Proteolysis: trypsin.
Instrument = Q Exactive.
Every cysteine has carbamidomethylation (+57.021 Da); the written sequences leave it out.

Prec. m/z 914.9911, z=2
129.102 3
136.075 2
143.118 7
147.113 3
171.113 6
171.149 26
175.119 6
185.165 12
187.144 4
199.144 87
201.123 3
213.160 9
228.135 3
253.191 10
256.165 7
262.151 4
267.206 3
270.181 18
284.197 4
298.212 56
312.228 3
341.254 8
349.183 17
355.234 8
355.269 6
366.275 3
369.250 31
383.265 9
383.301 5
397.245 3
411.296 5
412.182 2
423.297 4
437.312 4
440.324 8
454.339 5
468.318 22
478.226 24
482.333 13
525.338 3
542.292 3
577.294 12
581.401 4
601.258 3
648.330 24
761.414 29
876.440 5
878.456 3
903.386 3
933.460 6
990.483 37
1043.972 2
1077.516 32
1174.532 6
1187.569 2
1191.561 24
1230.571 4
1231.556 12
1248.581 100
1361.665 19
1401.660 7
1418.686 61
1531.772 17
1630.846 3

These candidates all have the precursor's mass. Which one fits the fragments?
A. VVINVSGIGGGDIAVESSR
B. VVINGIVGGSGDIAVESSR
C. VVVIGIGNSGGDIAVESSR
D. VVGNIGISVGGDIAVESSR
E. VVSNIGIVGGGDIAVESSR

C. b and y ions matched: 14 for A, 13 for B, 22 for C, 13 for D and 12 for E.

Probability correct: 0.99
Peak annotations: 143.118 internal-IG-CO; 171.113 internal-IG; 171.149 a2+; 175.119 y1+; 185.165 internal-VI-CO; 199.144 b2+; 213.160 internal-VI; 228.135 internal-GIG; 262.151 y2+; 270.181 internal-VIG; 284.197 internal-IGI; 298.212 b3+; 312.228 internal-VVI; 349.183 y3+; 369.250 internal-VVIG; 383.265 internal-VIGI; 383.301 a4+; 411.296 b4+; 440.324 a5+; 468.318 b5+; 478.226 y4+; 577.294 y5+; 581.401 b6+; 648.330 y6+; 761.414 y7+; 876.440 y8+; 933.460 y9+; 990.483 y10+; 1077.516 y11+; 1174.532 y12-NH3+; 1191.561 y12+; 1230.571 y13-H2O+; 1231.556 y13-NH3+; 1248.581 y13+; 1361.665 y14+; 1401.660 y15-NH3+; 1418.686 y15+; 1531.772 y16+; 1630.846 y17+